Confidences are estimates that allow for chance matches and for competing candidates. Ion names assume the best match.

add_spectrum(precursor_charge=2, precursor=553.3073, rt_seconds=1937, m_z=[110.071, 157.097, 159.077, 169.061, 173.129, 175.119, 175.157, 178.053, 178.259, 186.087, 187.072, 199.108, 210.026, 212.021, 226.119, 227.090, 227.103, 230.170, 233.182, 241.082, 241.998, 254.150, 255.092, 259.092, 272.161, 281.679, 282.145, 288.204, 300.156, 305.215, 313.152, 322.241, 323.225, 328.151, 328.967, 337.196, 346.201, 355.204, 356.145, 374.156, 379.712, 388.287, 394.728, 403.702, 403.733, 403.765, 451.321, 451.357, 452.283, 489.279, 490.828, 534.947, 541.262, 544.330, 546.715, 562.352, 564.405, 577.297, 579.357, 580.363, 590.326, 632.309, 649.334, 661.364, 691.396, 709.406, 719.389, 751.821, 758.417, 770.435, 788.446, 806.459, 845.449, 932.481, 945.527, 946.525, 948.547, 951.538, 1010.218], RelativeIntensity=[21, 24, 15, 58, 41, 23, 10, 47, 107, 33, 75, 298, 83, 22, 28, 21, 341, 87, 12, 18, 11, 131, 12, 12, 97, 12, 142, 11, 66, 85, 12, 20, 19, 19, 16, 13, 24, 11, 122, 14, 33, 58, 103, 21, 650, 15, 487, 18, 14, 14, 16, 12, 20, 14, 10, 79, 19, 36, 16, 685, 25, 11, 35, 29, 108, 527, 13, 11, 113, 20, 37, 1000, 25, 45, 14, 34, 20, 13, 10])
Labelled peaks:
m/z 451.321: y1 +K(+304.21)
m/z 580.363: y2 +E
m/z 709.406: y3 +E
m/z 806.459: y4 +P
m/z 403.733: y4^2
m/z 187.072: b2 +(+42.01)-GS
m/z 300.156: b3 +L
m/z 562.352: y2-H2O
m/z 691.396: y3-H2O
m/z 788.446: y4-H2O
m/z 394.728: y4-H2O^2
m/z 169.061: b2-H2O
m/z 282.145: b3-H2O
m/z 159.077: a2
m/z 272.161: a3
m/z 199.108: internal PE-CO
m/z 227.103: internal PE
m/z 241.082: internal EE-H2O
m/z 259.092: internal EE
m/z 356.145: internal PEE
m/z 305.215: whole tag
Sequence: (+42.01)-GSLPEEK(+304.21) (confidence 98%)
Theoretical neutral mass: 1104.5987 Da; Matched intensity: 76%; Bond coverage: 5 of 6; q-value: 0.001; Source protein: Peroxisomal acyl-coenzyme A oxidase 3 (Acox3, Q9EPL9); Location: 2-8; Organism: Mus musculus; Measured neutral mass: 1104.600 Da

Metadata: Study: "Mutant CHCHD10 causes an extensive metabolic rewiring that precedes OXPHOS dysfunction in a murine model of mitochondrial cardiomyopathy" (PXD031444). Sample organism: Mus musculus. Conditions of this sample: material: heart. Digestion protease: trypsin. MS/MS on Orbitrap Fusion Lumos, fragmentation by HCD.